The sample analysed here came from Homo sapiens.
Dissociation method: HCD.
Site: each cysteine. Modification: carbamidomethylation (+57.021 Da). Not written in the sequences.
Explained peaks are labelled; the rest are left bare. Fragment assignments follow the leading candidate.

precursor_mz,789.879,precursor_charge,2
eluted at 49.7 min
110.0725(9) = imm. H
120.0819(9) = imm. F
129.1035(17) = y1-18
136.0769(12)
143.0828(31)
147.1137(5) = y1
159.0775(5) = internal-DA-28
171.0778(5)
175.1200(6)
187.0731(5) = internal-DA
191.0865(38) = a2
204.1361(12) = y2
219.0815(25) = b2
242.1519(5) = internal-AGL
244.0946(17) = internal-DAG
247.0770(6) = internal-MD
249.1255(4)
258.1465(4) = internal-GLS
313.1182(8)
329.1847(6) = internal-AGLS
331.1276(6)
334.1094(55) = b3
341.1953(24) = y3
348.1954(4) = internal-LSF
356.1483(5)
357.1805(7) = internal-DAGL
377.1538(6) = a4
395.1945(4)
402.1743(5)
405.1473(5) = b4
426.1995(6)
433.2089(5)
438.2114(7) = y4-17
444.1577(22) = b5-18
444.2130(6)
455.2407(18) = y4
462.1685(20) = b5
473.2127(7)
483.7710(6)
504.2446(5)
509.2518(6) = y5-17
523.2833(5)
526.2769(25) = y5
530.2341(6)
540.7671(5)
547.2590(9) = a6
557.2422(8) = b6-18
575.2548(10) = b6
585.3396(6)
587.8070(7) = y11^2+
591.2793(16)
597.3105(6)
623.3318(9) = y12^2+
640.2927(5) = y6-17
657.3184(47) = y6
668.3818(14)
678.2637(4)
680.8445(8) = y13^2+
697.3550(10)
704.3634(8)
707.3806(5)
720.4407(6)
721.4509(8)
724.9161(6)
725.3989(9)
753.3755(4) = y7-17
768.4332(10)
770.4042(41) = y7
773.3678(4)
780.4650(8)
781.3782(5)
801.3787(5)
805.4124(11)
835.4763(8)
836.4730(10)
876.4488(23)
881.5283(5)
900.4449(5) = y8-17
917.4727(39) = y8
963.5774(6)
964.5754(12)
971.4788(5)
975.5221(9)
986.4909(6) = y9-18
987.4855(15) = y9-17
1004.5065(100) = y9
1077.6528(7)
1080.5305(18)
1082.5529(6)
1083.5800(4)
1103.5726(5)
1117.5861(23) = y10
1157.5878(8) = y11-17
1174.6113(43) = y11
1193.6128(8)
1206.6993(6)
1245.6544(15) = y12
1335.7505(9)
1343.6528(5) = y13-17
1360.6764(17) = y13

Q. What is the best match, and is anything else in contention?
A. SMDAGLSFIMANHGK - near certain

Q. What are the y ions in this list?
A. y1, y2, y3, y4, y5, y6, y7, y8, y9, y10, y11, y12 and y13.

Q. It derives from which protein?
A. tRNA (guanine(10)-N(2))-methyltransferase TRMT11 (TRMT11, Q7Z4G4), residues 198 to 212.

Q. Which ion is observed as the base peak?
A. Peak at m/z 1004.5065, assigned y9: the last 9 residues (SFIMANHGK), charge 1+.

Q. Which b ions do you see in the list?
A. b2, b3, b4, b5 and b6.